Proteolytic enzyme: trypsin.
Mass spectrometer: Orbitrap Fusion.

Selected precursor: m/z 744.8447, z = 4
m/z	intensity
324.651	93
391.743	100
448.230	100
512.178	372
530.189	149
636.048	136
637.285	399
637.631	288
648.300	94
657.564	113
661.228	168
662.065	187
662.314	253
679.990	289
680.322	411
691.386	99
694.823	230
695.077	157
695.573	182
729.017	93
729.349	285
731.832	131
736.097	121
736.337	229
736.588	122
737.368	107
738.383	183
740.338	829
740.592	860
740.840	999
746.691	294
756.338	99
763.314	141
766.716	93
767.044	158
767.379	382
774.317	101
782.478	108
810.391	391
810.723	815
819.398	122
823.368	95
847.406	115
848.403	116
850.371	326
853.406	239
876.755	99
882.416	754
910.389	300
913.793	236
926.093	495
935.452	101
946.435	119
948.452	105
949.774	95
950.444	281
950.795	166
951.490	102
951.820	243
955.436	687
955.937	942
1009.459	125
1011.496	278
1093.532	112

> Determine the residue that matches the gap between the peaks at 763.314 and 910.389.
The gap equals 147.075 and corresponds to phenylalanine (F), which has a residue mass of 147.068.

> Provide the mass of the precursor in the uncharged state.
The m/z less the proton mass (1.00728), all multiplied by 4, is 2975.350 Da.

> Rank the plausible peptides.
EAMSEMIFKPLGMTHTYVFDDDKDR
Estimated confidence: high
Could also be: nothing close

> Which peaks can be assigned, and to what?
- y5, 648.300
- y5²⁺, 324.651
- y6, 763.314
- y7, 910.389
- y8, 1009.459
- y10²⁺, 637.285
- y12²⁺, 756.338
- y14²⁺, 850.371
- y16²⁺, 955.436
- y17³⁺, 679.990
- y18³⁺, 729.017
- y19³⁺, 766.716
- y20³⁺, 810.391
- y21³⁺, 853.406
- y22³⁺, 882.416
- y22⁴⁺, 662.065
- y23³⁺, 926.093
- y23⁴⁺, 694.823
- y24³⁺, 949.774
- y16-H2O²⁺, 946.435
- b5-H2O, 530.189
- b6-H2O, 661.228
- b7-H2O, 774.317
- p-H2O⁴⁺, 740.338
- p-NH3⁴⁺, 740.592
- y22⁴⁺+i, 662.314
- y17³⁺+i, 680.322
- y23⁴⁺+i, 695.077
- p-NH3⁴⁺+i, 740.840
- y19³⁺+i, 767.044
- y19³⁺+2i, 767.379
- y20³⁺+i, 810.723
- y16²⁺+i, 955.937